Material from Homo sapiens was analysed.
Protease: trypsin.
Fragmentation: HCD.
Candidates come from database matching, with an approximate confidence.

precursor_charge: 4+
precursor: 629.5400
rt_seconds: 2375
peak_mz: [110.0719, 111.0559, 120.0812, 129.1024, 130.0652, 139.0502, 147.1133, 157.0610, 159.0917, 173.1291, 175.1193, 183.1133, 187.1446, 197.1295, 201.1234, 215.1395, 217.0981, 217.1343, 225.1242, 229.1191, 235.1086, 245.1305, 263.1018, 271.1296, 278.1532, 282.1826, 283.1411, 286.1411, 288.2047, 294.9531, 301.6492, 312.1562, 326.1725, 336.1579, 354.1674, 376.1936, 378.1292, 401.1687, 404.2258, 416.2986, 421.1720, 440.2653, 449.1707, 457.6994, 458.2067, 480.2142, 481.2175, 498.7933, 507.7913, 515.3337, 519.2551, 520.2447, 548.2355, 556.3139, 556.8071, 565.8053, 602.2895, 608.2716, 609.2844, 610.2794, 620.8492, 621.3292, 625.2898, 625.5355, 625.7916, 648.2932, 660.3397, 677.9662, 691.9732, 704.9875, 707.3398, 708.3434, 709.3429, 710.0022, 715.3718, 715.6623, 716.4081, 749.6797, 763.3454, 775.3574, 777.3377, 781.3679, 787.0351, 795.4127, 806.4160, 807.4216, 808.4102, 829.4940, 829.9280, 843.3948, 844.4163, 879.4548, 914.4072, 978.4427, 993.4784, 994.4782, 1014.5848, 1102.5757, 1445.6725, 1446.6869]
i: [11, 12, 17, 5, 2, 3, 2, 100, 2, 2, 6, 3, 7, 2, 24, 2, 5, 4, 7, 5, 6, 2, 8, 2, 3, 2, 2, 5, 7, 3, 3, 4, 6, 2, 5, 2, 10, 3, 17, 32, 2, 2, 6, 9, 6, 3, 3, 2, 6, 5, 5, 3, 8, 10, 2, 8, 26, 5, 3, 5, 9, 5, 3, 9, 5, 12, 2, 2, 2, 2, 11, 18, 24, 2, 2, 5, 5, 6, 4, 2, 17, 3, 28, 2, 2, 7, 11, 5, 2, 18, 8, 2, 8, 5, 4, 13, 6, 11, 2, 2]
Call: [Acetyl]-DLTLSTRPEEGC[Carbamidomethyl]SLHEEDTQR
Est. probability: 0.90
Modified residues: acetylation on the N-terminus and carbamidomethylation on C12; Molecular formula: C101H163N31O42S; Explained intensity: 13%; Bonds covered: 7 of 20; From protein: Telethonin (TCAP, O15273); Residues: 27-47; Taxon: Homo sapiens; Order taken from the database: D1-L2, T3-L14, T19-Q20
Ions assigned:
mz,ion
175.1193,y1 +R
404.2258,y3 +TQ
519.2551,y4 +D
648.2932,y5 +E
777.3377,y6 +E
914.4072,y7 +H
457.6994,y7++
271.1296,b2 +[Acetyl]-DL
354.1674,b3-H2O
625.2898,precursor-NH3++++
110.0719,immonium H